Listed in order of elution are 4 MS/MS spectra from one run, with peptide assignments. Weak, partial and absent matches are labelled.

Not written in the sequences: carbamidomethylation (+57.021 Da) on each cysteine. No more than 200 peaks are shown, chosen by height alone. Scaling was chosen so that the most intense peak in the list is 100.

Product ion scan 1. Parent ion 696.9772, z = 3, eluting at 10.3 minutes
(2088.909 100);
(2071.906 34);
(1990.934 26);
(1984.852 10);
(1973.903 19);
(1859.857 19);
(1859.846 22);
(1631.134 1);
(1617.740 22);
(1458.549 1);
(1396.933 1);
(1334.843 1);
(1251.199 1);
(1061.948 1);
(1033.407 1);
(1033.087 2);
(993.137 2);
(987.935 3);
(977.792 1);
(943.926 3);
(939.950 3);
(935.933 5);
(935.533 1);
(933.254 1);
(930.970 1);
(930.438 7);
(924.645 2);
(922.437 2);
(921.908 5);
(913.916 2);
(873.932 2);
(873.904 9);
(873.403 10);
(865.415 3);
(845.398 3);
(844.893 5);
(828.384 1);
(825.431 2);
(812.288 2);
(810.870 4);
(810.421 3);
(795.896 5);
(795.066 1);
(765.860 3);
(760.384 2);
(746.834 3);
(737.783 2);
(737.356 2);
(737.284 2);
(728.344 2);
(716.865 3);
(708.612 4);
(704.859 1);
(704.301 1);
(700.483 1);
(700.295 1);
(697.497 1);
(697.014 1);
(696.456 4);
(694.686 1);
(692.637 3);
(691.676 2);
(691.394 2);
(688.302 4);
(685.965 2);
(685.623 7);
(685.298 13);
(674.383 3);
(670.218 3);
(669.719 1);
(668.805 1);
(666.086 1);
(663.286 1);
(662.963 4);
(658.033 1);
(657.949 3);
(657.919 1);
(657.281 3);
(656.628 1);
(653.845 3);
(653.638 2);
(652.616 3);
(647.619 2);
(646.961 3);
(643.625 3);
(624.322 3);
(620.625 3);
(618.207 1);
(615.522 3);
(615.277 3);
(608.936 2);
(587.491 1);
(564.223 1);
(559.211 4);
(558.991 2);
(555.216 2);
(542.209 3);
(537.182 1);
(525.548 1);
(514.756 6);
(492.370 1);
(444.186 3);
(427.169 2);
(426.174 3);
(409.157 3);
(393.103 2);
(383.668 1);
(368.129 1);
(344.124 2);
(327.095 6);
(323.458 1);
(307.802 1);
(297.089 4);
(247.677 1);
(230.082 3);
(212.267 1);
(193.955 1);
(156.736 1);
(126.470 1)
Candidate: NDNGASGQTSESIKKS[+79.9663]EEK (prob. 0.55) / NDNGASGQTSES[+79.9663]IKKSEEK (prob. 0.40)
Neutral mass: 2087.910 Da
Explained peaks (first sequence): b2+ at 230.082 | b3-NH3+ at 327.095 | b3+ at 344.124 | y8++ at 514.756 | b6+ at 559.211 | y11-H3PO4++ at 624.322 | y5+ at 700.295 | y13-H3PO4++ at 716.865 | y12-H2O++ at 728.344 | y12++ at 737.356 | y14-H3PO4++ at 760.384 | y13++ at 765.860 | y15-H3PO4++ at 795.896 | y6+ at 828.384 | y15++ at 844.893 | y15++ M+1 at 845.398 | y16++ at 873.403 | y16++ M+1 at 873.904 | y17-NH3++ at 921.908 | y17++ at 930.438 | y18++ at 987.935 | y14+ at 1617.740 | y17+ at 1859.846 | precursor+ at 2088.909

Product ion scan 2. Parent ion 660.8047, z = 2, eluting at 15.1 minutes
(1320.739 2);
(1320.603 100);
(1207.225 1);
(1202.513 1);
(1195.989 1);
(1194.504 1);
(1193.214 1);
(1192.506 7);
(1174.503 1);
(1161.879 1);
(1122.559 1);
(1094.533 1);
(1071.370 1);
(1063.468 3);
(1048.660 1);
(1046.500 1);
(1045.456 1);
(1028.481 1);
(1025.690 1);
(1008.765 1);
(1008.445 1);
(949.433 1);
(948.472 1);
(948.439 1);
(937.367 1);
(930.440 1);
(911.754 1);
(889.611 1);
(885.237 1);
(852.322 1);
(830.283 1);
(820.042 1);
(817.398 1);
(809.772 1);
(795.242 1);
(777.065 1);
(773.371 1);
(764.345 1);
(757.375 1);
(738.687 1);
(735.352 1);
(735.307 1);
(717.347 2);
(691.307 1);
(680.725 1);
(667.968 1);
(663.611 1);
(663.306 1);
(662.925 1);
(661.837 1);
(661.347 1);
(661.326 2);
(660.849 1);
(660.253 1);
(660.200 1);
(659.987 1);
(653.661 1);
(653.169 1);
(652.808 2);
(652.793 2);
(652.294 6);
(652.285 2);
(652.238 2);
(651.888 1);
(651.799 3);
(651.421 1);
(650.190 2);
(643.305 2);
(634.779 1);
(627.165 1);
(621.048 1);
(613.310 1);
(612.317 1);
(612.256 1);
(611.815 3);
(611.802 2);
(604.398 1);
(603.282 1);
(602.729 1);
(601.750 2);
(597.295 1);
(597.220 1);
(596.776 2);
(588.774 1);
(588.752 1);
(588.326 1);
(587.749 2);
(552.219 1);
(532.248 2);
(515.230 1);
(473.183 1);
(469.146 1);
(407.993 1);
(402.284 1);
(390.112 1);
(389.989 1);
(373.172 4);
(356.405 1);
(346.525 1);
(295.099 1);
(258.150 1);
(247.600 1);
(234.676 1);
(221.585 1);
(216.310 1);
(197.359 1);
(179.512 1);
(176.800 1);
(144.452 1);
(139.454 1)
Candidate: KEDMTY[+79.9663]AVRK (prob. 0.98)
Neutral mass: 1319.595 Da | Order not shown by the fragments: T5-A7, V8-R9
Explained peaks: b2+ at 258.150 | b3+ at 373.172 | y3+ at 402.284 | b9++ at 587.749 | precursor-H3PO4++ at 611.815 | precursor-H3PO4++ M+1 at 612.317 | precursor-H2O++ at 651.799 | precursor-NH3++ at 652.294 | precursor-NH3++ M+1 at 652.793 | y6+ at 817.398 | b6-H2O+ at 830.283 | y7-H2O+ at 930.440 | y7+ at 948.439 | y8-H2O+ at 1045.456 | y8+ at 1063.468 | b9+ at 1174.503 | y9+ at 1192.506 | precursor+ at 1320.603

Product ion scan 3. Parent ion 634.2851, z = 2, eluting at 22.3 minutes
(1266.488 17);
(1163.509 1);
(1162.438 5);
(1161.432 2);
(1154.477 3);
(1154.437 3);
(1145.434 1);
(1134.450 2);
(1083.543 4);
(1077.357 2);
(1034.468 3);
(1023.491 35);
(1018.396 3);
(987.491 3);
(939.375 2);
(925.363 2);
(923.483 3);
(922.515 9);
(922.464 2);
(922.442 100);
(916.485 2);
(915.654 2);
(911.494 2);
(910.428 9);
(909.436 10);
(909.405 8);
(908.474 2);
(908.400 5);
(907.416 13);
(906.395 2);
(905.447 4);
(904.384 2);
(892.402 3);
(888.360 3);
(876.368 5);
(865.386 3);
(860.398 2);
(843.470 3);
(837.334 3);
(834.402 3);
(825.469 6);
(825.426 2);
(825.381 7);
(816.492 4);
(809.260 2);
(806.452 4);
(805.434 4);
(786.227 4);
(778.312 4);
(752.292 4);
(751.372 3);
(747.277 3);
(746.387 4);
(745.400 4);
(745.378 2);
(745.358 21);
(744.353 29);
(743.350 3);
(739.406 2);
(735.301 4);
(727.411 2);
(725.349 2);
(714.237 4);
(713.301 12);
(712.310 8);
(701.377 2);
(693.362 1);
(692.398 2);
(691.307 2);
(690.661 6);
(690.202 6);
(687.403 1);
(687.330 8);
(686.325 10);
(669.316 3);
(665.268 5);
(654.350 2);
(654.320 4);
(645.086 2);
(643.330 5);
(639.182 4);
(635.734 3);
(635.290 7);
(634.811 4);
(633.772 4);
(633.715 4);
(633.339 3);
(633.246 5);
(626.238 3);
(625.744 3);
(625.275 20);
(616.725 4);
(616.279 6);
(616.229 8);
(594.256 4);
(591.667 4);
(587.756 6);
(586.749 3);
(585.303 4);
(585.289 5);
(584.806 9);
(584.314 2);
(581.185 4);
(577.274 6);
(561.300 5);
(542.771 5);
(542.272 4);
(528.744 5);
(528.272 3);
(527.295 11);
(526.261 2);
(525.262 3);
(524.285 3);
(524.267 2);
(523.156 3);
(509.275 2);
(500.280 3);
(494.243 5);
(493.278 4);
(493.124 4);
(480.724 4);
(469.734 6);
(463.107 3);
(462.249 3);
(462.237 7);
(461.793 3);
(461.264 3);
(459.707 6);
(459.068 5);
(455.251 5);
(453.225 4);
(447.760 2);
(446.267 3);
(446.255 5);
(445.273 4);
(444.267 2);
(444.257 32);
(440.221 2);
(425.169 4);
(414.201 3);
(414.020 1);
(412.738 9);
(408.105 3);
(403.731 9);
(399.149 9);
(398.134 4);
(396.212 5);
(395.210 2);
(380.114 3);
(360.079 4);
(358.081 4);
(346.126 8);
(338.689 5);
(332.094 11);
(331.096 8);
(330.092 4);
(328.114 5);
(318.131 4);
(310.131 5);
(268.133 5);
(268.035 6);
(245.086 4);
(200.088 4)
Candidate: DETPLST[+79.9663]PTAR (prob. 0.98)
Neutral mass: 1266.556 Da | Order not shown by the fragments: D1-E2, P8-R11
Explained peaks: a3+ at 318.131 | b3-H2O+ at 328.114 | b3+ at 346.126 | y8-H3PO4++ at 412.738 | b4-H2O+ at 425.169 | y4+ at 444.257 | y5-H3PO4+ at 527.295 | precursor-H3PO4++ at 585.289 | y5+ at 625.275 | y6+ at 712.310 | y7-H3PO4+ at 727.411 | y7+ at 825.381 | y8+ at 922.442 | y9+ at 1023.491

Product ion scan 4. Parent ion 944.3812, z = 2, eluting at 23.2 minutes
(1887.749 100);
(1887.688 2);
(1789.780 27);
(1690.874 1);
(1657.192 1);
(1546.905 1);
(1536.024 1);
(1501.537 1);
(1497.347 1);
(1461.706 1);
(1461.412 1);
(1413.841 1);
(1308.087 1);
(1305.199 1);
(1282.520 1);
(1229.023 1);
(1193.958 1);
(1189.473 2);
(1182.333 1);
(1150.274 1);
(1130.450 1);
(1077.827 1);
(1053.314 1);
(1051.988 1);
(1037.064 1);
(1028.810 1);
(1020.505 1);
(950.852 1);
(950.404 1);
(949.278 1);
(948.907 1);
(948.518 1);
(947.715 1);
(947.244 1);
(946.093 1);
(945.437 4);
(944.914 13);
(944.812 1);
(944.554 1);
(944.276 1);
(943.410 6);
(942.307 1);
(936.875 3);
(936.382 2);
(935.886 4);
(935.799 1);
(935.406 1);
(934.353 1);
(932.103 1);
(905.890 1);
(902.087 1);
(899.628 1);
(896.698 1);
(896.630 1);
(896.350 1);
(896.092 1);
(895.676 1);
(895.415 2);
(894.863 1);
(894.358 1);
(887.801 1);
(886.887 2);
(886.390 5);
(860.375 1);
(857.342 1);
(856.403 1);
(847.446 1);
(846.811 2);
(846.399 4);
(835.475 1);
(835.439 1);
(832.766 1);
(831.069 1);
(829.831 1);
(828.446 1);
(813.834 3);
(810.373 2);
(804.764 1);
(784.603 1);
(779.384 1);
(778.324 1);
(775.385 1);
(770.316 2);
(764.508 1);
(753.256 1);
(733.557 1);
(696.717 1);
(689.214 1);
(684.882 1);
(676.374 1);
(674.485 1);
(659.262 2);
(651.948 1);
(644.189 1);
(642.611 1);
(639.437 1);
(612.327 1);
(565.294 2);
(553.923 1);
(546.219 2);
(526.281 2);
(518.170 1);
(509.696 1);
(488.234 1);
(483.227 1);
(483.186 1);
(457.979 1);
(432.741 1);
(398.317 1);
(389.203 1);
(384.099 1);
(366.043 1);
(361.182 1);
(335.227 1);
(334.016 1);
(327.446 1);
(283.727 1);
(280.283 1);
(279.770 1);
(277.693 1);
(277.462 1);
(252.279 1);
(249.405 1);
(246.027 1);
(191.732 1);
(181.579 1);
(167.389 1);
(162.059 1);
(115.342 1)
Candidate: SSSSS[+79.9663]QES[+79.9663]LNRPFSSK (prob. 0.70)
Neutral mass: 1886.748 Da
Explained peaks: b6-H3PO4+ at 546.219 | y5+ at 565.294 | b6+ at 644.189 | y12++ at 770.316 | y13++ at 813.834 | y7+ at 835.439 | y14++ at 857.342 | y8+ at 948.518 | b9+ at 1053.314 | precursor+ at 1887.749

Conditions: Sample species: Homo sapiens. The sample: strain: HEK293T; material: cell lysate; extract: TiO2 phosphopeptide enrichment. The digestion used trypsin.